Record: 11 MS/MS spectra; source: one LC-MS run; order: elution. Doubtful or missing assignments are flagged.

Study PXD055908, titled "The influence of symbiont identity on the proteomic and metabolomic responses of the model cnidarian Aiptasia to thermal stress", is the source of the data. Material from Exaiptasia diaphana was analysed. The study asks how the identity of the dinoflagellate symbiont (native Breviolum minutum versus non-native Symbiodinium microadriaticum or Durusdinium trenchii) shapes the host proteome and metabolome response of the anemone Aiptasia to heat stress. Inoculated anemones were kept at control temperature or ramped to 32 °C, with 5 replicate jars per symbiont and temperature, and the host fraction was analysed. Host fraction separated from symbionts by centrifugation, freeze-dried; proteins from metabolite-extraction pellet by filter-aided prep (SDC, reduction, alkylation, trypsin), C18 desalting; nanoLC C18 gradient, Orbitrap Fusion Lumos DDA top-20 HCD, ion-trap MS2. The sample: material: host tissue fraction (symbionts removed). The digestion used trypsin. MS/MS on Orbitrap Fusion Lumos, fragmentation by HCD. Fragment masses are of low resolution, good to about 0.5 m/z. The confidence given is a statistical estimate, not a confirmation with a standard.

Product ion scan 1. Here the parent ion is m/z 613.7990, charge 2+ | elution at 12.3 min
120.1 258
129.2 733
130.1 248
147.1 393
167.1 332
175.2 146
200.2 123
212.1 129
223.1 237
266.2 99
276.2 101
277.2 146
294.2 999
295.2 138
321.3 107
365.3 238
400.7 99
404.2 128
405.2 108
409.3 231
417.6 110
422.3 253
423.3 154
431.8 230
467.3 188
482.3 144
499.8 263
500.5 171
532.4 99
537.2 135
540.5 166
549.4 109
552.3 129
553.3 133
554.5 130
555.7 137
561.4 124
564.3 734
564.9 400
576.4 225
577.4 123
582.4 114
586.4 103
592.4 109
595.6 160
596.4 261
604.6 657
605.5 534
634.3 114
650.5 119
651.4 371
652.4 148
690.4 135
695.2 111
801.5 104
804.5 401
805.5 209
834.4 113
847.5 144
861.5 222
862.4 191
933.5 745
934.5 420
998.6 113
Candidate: VH(cam)DQNPNAFK [moderate, 70%]
Labelled peaks: 147.1 y1 +K; 365.3 y3 +AF; 576.4 y5 +PN; 690.4 y6 +N; 933.5 y8 +DQ; 564.3 y9^2+ +H(cam); 409.3 b3 +VH(cam)D; 537.2 b4 +Q; 651.4 b5 +N; 129.2 y1-H2O; 634.3 b5-NH3; 266.2 a2; 834.4 a7; 276.2 b2-H2O or y2-H2O; 277.2 y2-NH3 or b2-NH3; 294.2 y2 or b2; 467.3 y8^2+ or b8^2+; 604.6 precursor-H2O^2+; 120.1 immonium F; 652.4 b5 M+1; 934.5 y8 M+1

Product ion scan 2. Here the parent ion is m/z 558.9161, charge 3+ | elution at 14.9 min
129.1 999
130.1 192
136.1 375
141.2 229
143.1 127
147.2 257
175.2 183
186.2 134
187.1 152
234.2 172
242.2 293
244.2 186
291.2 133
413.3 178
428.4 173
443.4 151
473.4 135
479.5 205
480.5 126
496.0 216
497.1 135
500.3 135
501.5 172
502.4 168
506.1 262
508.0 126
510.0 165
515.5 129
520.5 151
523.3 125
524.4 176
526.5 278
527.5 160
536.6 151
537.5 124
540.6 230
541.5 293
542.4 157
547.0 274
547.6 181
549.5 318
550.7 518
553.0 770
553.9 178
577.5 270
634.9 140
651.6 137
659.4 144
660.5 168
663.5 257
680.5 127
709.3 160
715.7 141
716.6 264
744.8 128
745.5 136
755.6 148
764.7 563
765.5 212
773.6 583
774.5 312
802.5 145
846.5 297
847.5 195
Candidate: QQESENDENHTKSK via the M+1 peak [low, 45%]
Labelled peaks: 147.2 y1 +K; 234.2 y2 +S; 709.3 y12^2+; 773.6 y13^2+ +Q; 764.7 b13^2+; 129.1 y1-H2O or b2^2+; 553.0 precursor-H2O^3+

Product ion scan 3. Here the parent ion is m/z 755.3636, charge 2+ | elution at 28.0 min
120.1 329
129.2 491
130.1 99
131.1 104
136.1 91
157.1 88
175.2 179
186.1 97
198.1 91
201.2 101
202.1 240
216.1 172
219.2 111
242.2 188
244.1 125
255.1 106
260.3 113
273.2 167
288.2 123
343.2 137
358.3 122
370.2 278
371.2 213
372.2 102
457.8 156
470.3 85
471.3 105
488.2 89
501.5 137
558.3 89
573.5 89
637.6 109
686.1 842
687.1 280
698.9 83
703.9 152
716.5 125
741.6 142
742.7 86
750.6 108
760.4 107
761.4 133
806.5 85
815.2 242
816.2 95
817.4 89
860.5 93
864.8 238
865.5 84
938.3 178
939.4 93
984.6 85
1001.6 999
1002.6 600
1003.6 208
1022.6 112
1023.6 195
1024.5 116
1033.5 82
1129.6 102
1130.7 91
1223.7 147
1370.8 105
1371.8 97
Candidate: (cam)-TETVYVAQADAER [very low, 20%]; TE(cam)TVYVAQADAER [very low, 10%]
Same sequence; the site is what is uncertain.
Labelled peaks for the first candidate: 175.2 y1 +R; 760.4 y7; 1022.6 y9 +YV; 288.2 b2 +(cam)-TE; 488.2 b4 +TV; 157.1 y1-H2O; 470.3 b4-H2O; 131.1 a1; 260.3 a2; 136.1 immonium Y

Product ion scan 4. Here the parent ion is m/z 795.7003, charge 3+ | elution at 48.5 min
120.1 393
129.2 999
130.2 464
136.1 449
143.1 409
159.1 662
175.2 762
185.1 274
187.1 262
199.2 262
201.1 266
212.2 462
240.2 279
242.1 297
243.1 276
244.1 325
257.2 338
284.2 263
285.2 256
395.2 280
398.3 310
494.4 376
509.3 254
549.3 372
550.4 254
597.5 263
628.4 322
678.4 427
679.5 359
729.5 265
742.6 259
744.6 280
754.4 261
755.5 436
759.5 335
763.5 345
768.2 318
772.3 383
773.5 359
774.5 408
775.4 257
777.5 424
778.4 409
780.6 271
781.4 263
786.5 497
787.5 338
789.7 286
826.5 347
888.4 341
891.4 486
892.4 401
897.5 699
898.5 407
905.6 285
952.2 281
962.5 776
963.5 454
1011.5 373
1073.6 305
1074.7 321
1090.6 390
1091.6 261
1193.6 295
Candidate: EHGAVFNAAPNWQANVEVC(cam)DR via the M+1 peak [very high, 98%]
Elemental formula: C102H150N32O33S
Calculated mass: 2383.0764 Da
Backbone bonds with an ion: 12 of 20
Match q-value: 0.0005
From protein: DJ-1/PfpI domain-containing protein (A0A913XRD9)
Residues whose order the peaks leave open: E1-A4, F6-N7, P10-W12, V18-D20
Labelled peaks: 175.2 y1 +R; 549.3 y4 +VC(cam)D; 678.4 y5 +E; 777.5 y6 +V; 891.4 y7 +N; 962.5 y8 +A; 1090.6 y9 +Q; 744.6 y12^2+ +PNW; 395.2 b4; 494.4 b5 +V; 755.5 b7 +FN; 826.5 b8 +A; 897.5 b9 +A; 789.7 precursor-H2O^3+; 120.1 immonium F; 159.1 immonium W; 898.5 b9 M+1; 963.5 y8 M+1; 1091.6 y9 M+1

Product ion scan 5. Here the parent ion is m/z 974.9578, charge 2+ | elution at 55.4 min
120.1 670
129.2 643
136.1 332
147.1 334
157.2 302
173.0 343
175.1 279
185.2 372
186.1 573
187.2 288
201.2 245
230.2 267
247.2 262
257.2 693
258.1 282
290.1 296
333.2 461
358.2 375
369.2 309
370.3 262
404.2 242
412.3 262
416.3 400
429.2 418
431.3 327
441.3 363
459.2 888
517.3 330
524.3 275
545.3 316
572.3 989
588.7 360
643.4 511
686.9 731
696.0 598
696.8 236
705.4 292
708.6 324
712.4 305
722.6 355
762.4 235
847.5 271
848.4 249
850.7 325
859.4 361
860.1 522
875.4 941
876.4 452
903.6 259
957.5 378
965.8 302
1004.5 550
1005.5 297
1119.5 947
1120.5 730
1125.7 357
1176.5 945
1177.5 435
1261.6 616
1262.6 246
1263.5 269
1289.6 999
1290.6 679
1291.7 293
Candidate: RGSDEC(cam)GIEDGITAGQALV via the M+1 peak [very high, 99%]
Elemental formula: C78H130N24O32S
Calculated mass: 1946.9004 Da
Backbone bonds with an ion: 10 of 18
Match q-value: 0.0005
From protein: Peptidase C1A papain C-terminal domain-containing protein (A0A913Y5Z0)
Residues whose order the peaks leave open: R1-D4, A14-V19
Labelled peaks: 416.3 b4; 545.3 b5 +E; 705.4 b6 +C(cam); 762.4 b7 +G; 875.4 b8 +I; 1004.5 b9 +E; 1119.5 b10 +D; 1176.5 b11 +G; 1289.6 b12 +I; 696.0 b13^2+ +T; 412.3 y4-H2O; 129.2 a1; 186.1 a2; 517.3 a5; 847.5 a8; 965.8 precursor-H2O^2+; 876.4 b8 M+1; 1005.5 b9 M+1; 1120.5 b10 M+1; 1177.5 b11 M+1; 1290.6 b12 M+1

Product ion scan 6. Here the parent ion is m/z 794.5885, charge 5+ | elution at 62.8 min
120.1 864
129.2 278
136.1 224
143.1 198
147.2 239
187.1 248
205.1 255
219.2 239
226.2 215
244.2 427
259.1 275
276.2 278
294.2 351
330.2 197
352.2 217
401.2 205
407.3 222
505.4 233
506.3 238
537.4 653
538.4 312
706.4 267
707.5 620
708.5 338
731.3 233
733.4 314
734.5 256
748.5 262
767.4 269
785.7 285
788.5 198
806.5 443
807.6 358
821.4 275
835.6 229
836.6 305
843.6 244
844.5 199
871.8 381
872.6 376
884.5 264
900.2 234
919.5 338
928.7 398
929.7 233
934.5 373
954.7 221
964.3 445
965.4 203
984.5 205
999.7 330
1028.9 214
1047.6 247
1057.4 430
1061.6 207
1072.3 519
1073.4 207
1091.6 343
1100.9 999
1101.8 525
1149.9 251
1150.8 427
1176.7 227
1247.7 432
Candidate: AFTNAADGIDDVEFGM(ox)VSDAAIASEH(cam)KVEGDKVVLFK [low, 45%]; AFTNAADGIDDVEFGM(ox)VSDAAIASEHKVE(cam)GDKVVLFK [very low, 10%]; AFTNAADGIDDVEFGM(ox)VSDAAIASEHKVEGD(cam)KVVLFK [very low, 10%]; AFTNAADGIDDVEFGM(ox)VSDAAIASE(cam)HKVEGDKVVLFK [very low, 5%]
Same sequence; the site is what is uncertain.
Labelled peaks for the first candidate: 147.2 y1 +K; 294.2 y2 +F; 407.3 y3 +L; 506.3 y4 +V; 733.4 y6 +KV; 836.6 y14^2+; 964.3 y17^2+ +AIA; 999.7 y18^2+ +A; 1100.9 y20^2+ +SD; 767.4 y21^3+ +V; 884.5 y24^3+ +FGM(ox); 219.2 b2 +AF; 505.4 b5 +TNA; 748.5 b8 +ADG; 129.2 y1-H2O; 276.2 y2-H2O; 731.3 b8-NH3; 928.7 y16^2+ or b18^2+; 1057.4 y19^2+ or b21^2+; 1091.6 b11 or y20-H2O^2+; 120.1 immonium F

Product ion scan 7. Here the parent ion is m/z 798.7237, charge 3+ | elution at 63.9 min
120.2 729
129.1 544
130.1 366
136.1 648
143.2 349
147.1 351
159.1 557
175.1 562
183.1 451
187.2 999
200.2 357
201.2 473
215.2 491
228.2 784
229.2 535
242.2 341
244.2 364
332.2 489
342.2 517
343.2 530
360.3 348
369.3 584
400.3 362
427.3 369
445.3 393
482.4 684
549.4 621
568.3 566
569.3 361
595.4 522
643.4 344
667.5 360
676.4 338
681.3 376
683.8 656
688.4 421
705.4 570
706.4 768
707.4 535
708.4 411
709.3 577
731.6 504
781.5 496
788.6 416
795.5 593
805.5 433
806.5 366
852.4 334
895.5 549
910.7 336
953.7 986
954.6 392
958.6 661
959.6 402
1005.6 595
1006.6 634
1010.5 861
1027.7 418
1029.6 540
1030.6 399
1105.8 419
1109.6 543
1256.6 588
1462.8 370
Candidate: INNFSEDITDSEAYSILLH(cam)R [high, 90%]
Elemental formula: C104H160N28O37
Calculated mass: 2393.1499 Da
Backbone bonds with an ion: 13 of 19
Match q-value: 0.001
From protein: Calponin-homology (CH) domain-containing protein (A0A913YPS9)
Residues whose order the peaks leave open: I1-N2, S5-E6, D7-I8, D10-E12, S15-I16
Labelled peaks: 175.1 y1 +R; 369.3 y2 +H(cam); 482.4 y3 +L; 595.4 y4 +L; 795.5 y6 +SI; 958.6 y7 +Y; 1029.6 y8 +A; 681.3 y11^2+ +DSE; 731.6 y12^2+ +T; 953.7 y16^2+; 228.2 b2 +IN; 342.2 b3 +N; 705.4 b6 +FSE; 200.2 a2; 120.2 immonium F; 136.1 immonium Y; 959.6 y7 M+1; 1030.6 y8 M+1

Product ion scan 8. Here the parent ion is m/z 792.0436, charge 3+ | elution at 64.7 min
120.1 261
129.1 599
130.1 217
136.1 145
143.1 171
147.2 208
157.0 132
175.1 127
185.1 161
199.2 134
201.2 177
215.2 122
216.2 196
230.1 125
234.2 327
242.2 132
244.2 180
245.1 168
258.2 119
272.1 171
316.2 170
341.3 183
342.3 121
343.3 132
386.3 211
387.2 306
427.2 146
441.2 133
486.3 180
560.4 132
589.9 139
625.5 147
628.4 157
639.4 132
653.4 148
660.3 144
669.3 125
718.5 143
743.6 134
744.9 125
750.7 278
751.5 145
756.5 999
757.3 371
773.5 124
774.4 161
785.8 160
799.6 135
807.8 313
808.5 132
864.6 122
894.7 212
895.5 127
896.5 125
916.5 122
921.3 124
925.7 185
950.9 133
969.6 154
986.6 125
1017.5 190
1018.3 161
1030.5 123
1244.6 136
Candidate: GVDEALLSSQKDVDEFFESEK via the M+2 peak [very high, 99%]
Elemental formula: C103H158N24O40
Calculated mass: 2371.1067 Da
Backbone bonds with an ion: 10 of 20
From protein: Sorting nexin (A0A913WNZ4)
Residues whose order the peaks leave open: G1-V2, L7-S9, Q10-K11, D12-V13, D14-F16, F17-E20
Labelled peaks: 147.2 y1 +K; 639.4 y5; 1030.5 y8 +DEF; 1244.6 y10 +DV; 750.7 y12^2+ +QK; 894.7 y15^2+ +LSS; 950.9 y16^2+ +L; 986.6 y17^2+ +A; 157.0 b2 +GV; 272.1 b3 +D; 258.2 y2-H2O; 244.2 a3; 129.1 a2 or y1-H2O; 120.1 immonium F

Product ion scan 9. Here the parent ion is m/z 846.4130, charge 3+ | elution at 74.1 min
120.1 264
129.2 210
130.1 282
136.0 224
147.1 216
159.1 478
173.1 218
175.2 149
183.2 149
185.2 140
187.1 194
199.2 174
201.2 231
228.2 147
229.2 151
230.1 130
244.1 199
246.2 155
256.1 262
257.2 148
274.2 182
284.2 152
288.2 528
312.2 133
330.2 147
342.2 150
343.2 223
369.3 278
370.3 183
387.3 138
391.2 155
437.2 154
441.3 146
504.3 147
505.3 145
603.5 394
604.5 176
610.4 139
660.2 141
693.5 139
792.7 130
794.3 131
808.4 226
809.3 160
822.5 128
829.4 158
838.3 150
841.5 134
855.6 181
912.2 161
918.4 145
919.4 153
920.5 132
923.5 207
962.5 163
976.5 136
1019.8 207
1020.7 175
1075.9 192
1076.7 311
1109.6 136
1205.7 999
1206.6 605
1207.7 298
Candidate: WSLLDSLMSE(cam)IPGKDNYAGDLR [very low, 15%]; WSLLDSLM(cam)SEIPGKDNYAGDLR [very low, 15%]; WSLLD(cam)SLMSEIPGKDNYAGDLR [very low, 5%]
Same sequence; the site is what is uncertain.
Labelled peaks for the first candidate: 175.2 y1 +R; 288.2 y2 +L; 808.4 y7; 923.5 y8 +D; 1205.7 y11 +PGK; 603.5 y11^2+; 660.2 y12^2+ +I; 918.4 y16^2+; 1019.8 y18^2+ +DS; 274.2 b2 +WS; 387.3 b3 +L; 256.1 b2-H2O; 369.3 b3-H2O; 246.2 a2; 136.0 immonium Y; 159.1 immonium W; 1206.6 y11 M+1

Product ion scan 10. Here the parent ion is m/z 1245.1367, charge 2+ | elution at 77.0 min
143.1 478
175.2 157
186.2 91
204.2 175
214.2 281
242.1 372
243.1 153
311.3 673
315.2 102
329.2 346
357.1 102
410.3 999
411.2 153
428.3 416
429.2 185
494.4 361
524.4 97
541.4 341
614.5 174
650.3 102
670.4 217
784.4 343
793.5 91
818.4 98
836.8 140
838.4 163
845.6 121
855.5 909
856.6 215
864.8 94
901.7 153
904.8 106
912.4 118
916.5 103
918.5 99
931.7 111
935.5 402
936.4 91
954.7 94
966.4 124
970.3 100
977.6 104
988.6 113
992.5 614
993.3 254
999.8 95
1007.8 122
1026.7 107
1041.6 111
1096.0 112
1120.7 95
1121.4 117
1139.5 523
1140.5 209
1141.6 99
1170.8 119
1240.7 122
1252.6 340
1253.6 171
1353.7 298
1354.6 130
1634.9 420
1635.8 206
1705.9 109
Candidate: (cam)-IASVLENAPALTLFGPTNEGFDR [moderate, 75%]
Labelled peaks: 175.2 y1 +R; 494.4 y4 +GFD; 838.4 y7 +TNE; 935.5 y8 +P; 992.5 y9 +G; 1139.5 y10 +F; 1252.6 y11 +L; 1353.7 y12 +T; 1634.9 y15 +PAL; 1705.9 y16 +A; 242.1 b2 +(cam)-IA; 329.2 b3 +S; 428.3 b4 +V; 541.4 b5 +L; 670.4 b6 +E; 784.4 b7 +N; 855.5 b8 +A; 918.5 y8-NH3; 311.3 b3-H2O; 410.3 b4-H2O; 524.4 b5-NH3; 143.1 a1; 214.2 a2; 411.2 b4-H2O M+1; 856.6 b8 M+1; 936.4 y8 M+1; 993.3 y9 M+1; 1140.5 y10 M+1; 1253.6 y11 M+1; 1354.6 y12 M+1; 1635.8 y15 M+1

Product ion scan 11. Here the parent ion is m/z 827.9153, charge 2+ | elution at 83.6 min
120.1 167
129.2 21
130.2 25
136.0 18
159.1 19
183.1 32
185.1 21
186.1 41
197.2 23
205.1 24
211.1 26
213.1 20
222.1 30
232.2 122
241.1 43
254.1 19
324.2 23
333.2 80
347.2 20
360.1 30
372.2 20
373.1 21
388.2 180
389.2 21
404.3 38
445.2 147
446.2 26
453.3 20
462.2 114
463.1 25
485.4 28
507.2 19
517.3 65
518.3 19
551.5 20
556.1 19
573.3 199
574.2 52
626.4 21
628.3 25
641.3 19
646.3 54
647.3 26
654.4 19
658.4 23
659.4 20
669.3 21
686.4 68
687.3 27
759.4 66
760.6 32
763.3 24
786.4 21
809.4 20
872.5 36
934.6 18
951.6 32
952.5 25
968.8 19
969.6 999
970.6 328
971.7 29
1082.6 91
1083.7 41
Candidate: C(pyrocam)PFGQIPLLELGDGR [moderate, 75%]
Labelled peaks: 232.2 y2 +GR; 347.2 y3 +D; 404.3 y4 +G; 517.3 y5 +L; 646.3 y6 +E; 759.4 y7 +L; 872.5 y8 +L; 969.6 y9 +P; 485.4 y9^2+; 1082.6 y10 +I; 241.1 b2 +C(pyrocam)P; 388.2 b3 +F; 445.2 b4 +G; 573.3 b5 +Q; 686.4 b6 +I; 628.3 y6-H2O; 951.6 y9-H2O; 669.3 b6-NH3; 213.1 a2; 360.1 a3; 658.4 a6; 120.1 immonium F; 389.2 b3 M+1; 446.2 b4 M+1; 518.3 y5 M+1; 574.2 b5 M+1; 647.3 y6 M+1; 687.3 b6 M+1; 760.6 y7 M+1; 970.6 y9 M+1; 1083.7 y10 M+1